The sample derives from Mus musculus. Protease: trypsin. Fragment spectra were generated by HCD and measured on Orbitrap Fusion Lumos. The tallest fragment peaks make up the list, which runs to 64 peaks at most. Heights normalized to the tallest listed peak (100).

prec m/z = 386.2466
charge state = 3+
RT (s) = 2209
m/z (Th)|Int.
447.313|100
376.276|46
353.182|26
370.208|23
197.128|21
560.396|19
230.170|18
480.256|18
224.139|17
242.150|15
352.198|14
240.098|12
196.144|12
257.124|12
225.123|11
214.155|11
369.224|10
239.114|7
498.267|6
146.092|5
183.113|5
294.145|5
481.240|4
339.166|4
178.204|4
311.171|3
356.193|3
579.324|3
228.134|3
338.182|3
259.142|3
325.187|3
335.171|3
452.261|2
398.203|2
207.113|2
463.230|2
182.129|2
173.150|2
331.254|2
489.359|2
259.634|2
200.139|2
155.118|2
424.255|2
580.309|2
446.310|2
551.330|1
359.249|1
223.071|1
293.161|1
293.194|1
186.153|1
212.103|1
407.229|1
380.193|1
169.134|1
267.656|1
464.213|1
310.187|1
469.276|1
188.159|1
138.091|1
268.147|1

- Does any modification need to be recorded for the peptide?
  Yes, it carries a TMT 6/10/11-plex tag on K8.

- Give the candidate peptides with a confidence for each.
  {"QLQQVIAK[TMT6plex]": "very high, 99%"}

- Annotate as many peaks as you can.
  376.28 y1, 447.31 y2, 560.40 y3, 242.15 b2, 370.21 b3, 498.27 b4, 359.25 y1-NH3, 224.14 b2-H2O, 225.12 b2-NH3, 352.20 b3-H2O, 353.18 b3-NH3, 480.26 b4-H2O, 481.24 b4-NH3, 579.32 b5-H2O, 580.31 b5-NH3, 214.16 a2, 200.14 QV-CO internal, 228.13 QV internal, 257.12 QQ internal, 356.19 QQV internal, 469.28 LQQV internal, 230.17 intact tag

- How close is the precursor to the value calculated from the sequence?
  The calculated m/z is 386.2466, so the error is +0.1 ppm.

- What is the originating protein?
  Fibrinogen alpha chain (Fga, E9PV24), residues 204 to 211; the same sequence is also encoded elsewhere (other genes: 1).